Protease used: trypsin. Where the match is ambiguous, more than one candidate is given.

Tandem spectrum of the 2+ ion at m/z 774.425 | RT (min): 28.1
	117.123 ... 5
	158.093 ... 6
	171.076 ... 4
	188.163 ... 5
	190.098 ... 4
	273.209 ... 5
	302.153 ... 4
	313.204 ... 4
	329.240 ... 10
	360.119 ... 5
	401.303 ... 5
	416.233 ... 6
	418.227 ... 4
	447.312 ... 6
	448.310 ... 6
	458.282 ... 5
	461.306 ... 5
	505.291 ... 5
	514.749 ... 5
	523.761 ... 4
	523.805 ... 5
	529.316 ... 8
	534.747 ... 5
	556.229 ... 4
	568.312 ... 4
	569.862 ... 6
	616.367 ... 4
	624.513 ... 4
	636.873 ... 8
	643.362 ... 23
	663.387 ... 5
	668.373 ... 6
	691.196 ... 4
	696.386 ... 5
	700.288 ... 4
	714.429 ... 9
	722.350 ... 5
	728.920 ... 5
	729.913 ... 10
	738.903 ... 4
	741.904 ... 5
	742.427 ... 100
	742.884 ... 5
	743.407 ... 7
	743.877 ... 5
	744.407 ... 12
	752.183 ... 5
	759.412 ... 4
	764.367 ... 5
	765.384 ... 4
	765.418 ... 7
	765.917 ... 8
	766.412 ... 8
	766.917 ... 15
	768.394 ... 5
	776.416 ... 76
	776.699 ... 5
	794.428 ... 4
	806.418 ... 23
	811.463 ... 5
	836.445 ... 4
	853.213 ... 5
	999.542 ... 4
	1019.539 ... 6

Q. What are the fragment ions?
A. a1 = 273.209, PM(ox)D internal = 360.119, b2 = 416.233, y2 = 447.312, b3 = 529.316, b4 = 643.362, a5 = 714.429, b9++ = 729.913, b5 = 742.427, precursor-H2O++ = 765.418, precursor-NH3++ = 765.917, precursor-NH3++ iso1 = 766.412, y5 = 806.418, y7 = 1019.539

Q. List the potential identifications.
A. (tmt)-ADLNVPM(ox)DK(tmt)A, probability 98%